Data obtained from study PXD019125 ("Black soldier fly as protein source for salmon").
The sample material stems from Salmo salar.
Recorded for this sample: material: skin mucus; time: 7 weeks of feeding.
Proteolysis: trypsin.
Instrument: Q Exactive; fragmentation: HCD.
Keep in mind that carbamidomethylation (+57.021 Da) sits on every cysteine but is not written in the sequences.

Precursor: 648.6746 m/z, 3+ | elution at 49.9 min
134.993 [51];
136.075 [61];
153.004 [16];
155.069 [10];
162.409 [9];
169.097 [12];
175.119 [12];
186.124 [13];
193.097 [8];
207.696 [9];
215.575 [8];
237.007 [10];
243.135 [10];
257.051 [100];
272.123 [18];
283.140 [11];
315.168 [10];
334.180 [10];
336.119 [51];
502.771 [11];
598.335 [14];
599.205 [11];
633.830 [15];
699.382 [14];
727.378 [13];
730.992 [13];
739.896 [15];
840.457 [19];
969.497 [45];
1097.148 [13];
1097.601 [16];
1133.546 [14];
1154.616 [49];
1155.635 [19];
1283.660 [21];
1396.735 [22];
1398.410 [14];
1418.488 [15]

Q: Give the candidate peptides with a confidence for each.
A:
  VDGYILEGKELEFYLR (prob. 99%)

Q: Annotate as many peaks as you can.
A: imm Y 136.075, y1 175.119, b3 272.123, int. EGK 315.168, int. DGY 336.119, y4 598.335, y10-17^2 633.830, y5 727.378, y6 840.457, y7 969.497, y8 1097.601, y9 1154.616, y10 1283.660, y11 1396.735

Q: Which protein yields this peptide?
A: 40S ribosomal protein S8 (rps8, B5DGK7), residues 185 to 200.

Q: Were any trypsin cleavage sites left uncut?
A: 1, after K9.